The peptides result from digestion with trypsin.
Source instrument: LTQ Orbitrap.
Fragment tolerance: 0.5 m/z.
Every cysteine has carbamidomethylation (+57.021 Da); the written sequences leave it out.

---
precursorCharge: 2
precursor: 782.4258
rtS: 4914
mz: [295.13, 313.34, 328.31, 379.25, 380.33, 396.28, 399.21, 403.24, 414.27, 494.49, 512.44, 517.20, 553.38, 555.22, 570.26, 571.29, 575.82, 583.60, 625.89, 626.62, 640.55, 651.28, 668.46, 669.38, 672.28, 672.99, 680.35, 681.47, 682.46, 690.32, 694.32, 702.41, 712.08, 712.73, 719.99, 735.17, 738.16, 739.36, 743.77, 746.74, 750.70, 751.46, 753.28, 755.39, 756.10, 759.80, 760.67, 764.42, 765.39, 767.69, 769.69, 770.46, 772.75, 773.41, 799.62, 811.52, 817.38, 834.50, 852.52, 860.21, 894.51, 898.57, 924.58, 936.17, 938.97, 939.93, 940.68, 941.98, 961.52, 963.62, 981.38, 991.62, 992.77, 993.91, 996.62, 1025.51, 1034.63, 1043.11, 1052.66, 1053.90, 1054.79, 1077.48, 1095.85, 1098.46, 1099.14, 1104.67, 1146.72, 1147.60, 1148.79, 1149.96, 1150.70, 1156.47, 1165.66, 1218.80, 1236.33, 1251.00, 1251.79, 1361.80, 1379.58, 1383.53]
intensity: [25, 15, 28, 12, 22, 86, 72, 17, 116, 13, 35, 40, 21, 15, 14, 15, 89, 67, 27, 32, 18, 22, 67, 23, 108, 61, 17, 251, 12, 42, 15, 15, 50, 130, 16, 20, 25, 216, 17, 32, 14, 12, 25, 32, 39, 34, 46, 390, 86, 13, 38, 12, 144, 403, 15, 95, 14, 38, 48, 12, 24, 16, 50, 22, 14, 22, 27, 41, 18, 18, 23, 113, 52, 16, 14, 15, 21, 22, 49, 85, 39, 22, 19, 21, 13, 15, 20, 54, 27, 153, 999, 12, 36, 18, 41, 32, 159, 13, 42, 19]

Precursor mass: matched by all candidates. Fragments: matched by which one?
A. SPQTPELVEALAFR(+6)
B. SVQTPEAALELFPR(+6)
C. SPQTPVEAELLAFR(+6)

SPQTPELVEALAFR(+6), listed as A. Matched b and y ions: 25 for A, 3 for B and 19 for C.

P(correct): 99%
Fragment matches:
  328.31 y2
  399.21 y3
  512.44 y4
  583.60 y5
  712.73 y6
  811.52 y7
  924.58 y8
  1053.90 y9
  1150.70 y10
  575.82 y10++
  1251.79 y11
  626.62 y11++
  739.36 y13++
  414.27 b4
  753.28 b7
  852.52 b8
  981.38 b9
  1052.66 b10
  1165.66 b11
  681.47 y12-H2O++
  295.13 b3-H2O
  396.28 b4-H2O
  834.50 b8-H2O
  1034.63 b10-H2O
  1147.60 b11-H2O
  773.41 precursor-H2O++
  1054.79 y9 isotope
  1148.79 b11-H2O isotope